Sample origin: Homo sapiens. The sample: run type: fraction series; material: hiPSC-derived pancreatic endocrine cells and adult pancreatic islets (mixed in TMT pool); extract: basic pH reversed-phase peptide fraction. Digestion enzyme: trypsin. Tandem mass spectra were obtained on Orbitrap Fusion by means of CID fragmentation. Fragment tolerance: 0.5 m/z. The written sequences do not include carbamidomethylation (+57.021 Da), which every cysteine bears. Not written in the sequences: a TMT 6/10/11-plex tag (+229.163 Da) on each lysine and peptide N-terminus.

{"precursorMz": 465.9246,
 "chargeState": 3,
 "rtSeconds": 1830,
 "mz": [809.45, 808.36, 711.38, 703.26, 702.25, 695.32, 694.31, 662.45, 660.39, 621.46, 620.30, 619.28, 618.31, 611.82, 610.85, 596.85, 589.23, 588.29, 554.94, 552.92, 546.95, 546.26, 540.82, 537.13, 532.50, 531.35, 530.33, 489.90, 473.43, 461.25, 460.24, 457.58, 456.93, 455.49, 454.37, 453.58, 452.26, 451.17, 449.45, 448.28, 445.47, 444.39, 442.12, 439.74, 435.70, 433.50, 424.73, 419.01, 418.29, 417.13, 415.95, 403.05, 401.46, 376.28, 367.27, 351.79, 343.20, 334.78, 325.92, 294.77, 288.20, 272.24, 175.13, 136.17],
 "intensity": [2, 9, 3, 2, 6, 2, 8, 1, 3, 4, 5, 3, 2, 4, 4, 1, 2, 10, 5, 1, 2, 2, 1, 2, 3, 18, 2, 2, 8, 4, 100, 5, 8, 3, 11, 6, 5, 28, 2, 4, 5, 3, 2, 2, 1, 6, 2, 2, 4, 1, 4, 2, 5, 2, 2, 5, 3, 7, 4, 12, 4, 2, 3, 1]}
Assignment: STLYNHYLR (0.99)
Chemical formula: C61[13C]4H99N16[15N]O17; Error: +0.7 ppm; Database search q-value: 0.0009; Protein match: Transcription factor RFX3 (RFX3, P48380); Location: 202-210; Organism: Homo sapiens
Labelled peaks:
175.13 y1
288.20 y2
451.17 y3
588.29 y4
294.77 y4(2+)
702.25 y5
351.79 y5(2+)
418.29 b2
694.31 b4
808.36 b5
473.43 b6(2+)
531.35 b3 or y8-H2O(2+)
460.24 precursor-H2O(3+)
452.26 y3 isotope
589.23 y4 isotope
695.32 b4 isotope
703.26 y5 isotope
809.45 b5 isotope